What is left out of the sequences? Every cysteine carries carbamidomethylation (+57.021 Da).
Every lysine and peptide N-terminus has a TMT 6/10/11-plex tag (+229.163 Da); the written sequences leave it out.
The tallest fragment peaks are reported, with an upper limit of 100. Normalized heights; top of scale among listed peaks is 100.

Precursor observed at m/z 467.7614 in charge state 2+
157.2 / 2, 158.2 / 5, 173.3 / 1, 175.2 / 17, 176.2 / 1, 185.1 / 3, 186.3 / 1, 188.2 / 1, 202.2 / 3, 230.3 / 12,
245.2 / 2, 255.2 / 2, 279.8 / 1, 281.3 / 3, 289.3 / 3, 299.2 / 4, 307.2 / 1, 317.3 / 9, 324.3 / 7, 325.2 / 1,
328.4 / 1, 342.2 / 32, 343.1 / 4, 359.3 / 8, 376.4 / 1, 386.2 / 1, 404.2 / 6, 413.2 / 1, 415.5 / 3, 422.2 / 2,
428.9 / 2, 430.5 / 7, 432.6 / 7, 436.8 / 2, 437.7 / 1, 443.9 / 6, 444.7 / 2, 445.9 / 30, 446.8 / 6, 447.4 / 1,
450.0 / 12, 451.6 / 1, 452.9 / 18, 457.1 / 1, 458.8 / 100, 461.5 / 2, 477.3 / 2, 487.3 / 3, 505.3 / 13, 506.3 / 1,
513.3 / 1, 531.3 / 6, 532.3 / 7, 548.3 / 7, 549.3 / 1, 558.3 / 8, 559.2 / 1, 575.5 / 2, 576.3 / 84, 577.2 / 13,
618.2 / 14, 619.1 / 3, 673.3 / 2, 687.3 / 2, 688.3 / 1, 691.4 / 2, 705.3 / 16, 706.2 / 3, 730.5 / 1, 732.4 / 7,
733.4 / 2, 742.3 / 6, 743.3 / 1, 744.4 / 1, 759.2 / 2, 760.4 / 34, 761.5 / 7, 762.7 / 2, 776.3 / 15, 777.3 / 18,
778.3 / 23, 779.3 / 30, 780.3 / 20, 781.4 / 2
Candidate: SSTAPSR
Reliability: 99%
Elemental formula: C35[13C]4H68N11[15N]O14
Precursor error: -0.0 ppm
Explained intensity: 55%
Protein match: Ubiquitin carboxyl-terminal hydrolase 4 (Usp4, P35123)
Residues: 233-239
Species: Mus musculus
Fragment annotation:
- y1-NH3, 158.2
- y1, 175.2
- y2-NH3, 245.2
- a1, 289.3
- b1, 317.3
- y3-NH3, 342.2
- y3, 359.3
- b2, 404.2
- parent-H2O^2, 458.8
- b3-H2O, 487.3
- b3, 505.3
- b3 isotope, 506.3
- y5, 531.3
- a4, 548.3
- b4-H2O, 558.3
- b4-H2O isotope, 559.2
- b4, 576.3
- b4 isotope, 577.2
- y6, 618.2
- y6 isotope, 619.1
- b6-H2O, 742.3
- b6-H2O isotope, 743.3
- b6, 760.4
- b6 isotope, 761.5

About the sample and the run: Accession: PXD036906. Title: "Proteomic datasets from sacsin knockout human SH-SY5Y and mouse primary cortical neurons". Organism: Mus musculus. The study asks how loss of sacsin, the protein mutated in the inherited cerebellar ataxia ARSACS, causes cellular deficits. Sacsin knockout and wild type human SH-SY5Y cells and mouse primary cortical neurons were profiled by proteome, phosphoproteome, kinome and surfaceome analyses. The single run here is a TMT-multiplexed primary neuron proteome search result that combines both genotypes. Digestion of the proteins employed trypsin. The peptide ions were fragmented by CID. Low-resolution MS/MS; allow 0.5 m/z on fragment masses.